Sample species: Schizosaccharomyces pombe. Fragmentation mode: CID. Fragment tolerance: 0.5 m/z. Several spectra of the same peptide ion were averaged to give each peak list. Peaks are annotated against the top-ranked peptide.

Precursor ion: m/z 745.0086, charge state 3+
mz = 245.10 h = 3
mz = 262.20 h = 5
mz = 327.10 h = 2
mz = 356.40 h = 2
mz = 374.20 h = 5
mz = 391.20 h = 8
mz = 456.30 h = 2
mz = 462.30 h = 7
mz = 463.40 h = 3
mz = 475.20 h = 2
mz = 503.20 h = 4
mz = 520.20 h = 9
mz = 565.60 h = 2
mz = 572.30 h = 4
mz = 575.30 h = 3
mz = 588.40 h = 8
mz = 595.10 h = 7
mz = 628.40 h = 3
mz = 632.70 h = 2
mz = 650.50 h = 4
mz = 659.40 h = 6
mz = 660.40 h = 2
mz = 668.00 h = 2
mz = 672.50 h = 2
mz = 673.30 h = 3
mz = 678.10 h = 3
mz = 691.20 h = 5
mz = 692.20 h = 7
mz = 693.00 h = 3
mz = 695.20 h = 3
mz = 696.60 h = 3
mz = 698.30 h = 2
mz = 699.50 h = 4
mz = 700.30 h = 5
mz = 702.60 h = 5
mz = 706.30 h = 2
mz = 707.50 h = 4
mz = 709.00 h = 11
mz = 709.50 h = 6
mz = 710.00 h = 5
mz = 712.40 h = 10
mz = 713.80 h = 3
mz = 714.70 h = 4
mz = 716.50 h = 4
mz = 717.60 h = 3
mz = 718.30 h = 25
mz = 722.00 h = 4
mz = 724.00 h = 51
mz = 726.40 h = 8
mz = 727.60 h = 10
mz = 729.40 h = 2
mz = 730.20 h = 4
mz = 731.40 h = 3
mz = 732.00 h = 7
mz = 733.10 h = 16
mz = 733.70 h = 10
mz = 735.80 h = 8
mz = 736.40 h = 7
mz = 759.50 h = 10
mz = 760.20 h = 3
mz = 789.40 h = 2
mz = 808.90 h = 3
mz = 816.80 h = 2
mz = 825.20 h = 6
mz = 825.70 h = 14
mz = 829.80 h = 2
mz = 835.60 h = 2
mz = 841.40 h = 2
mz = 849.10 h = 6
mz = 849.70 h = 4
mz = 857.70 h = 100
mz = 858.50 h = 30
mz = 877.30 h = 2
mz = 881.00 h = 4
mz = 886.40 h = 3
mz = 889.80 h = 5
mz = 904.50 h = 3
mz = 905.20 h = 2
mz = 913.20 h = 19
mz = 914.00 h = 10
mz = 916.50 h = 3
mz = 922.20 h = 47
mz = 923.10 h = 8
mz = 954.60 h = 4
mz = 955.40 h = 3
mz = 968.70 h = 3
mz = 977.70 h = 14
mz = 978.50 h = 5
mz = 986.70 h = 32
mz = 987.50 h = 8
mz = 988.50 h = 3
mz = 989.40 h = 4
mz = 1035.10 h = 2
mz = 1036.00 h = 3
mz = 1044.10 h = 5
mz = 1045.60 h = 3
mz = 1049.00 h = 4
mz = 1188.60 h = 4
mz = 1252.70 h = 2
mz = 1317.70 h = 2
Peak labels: 462.30 [y4]; 575.30 [y5 +I]; 712.40 [y6 +H]; 841.40 [y7 +E]; 1188.60 [y10 +TVM[Oxidation]]; 1317.70 [y11 +E]; 709.00 [y12++ +V]; 759.50 [y13++ +T]; 857.70 [y15++ +PV]; 922.20 [y16++ +E]; 986.70 [y17++ +E]; 262.20 [b2 +M[Oxidation]N]; 391.20 [b3 +E]; 520.20 [b4 +E]; 916.50 [b8]; 1045.60 [b9 +E]; 913.20 [y16-H2O++]; 977.70 [y17-H2O++]; 463.40 [y4 13C]
Rank 1: M[Oxidation]NEEPVTVETVM[Oxidation]EHISNNK [very high, 99%]
Chemical formula: C91H149N25O36S2
Monoisotopic mass: 2232.0038 Da
Matched intensity: 39%
Protein match: S-methyl-5'-thioadenosine phosphorylase (SPAC16C9.02c, Q09816)
Protein positions: 228-246